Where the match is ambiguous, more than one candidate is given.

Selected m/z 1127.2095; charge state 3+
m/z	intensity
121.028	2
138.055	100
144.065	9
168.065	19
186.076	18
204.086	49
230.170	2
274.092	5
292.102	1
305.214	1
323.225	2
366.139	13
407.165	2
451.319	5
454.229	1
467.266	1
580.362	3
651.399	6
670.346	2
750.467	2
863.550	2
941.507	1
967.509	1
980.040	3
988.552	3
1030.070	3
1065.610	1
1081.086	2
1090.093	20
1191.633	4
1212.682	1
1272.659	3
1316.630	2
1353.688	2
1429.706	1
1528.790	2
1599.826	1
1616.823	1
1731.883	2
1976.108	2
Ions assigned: {"ox HexNAc fragment": 138.055, "ox HexNAc fragment": 144.065, "ox HexNAc-2H2O": 168.065, "ox HexNAc-H2O": 186.076, "ox HexNAc": 204.086, "tag ion": 305.214, "ox HexHexNAc": 366.139, "y1": 451.319, "y2": 580.362, "y3": 651.399, "y4": 750.467, "y5": 863.550, "Y0++": 988.552, "y7": 1065.610, "Y1++": 1090.093, "Y2++": 1191.633, "y8": 1212.682, "Y3++": 1272.659, "Y4++": 1353.688, "Y0": 1976.108}
Assignment: (tmtpro)-NMTLFSDLVAEK(tmtpro), glycosylated (about 1404 Da of glycan, composition uncertain)
Certainty: probable
Precursor neutral mass: 3378.607 Da

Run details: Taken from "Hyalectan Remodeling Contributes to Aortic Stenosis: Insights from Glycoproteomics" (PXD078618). The origin of the sample is Homo sapiens. Experimental condition: material: aortic valve leaflet; extract: guanidine HCl extract, glycopeptide enriched (HILIC-Z); multiplexed groups: control valve, noncalcified and calcified regions of diseased valve, pooled reference. Digestion protease: trypsin. Fragmentation by HCD; spectra measured on Orbitrap Ascend.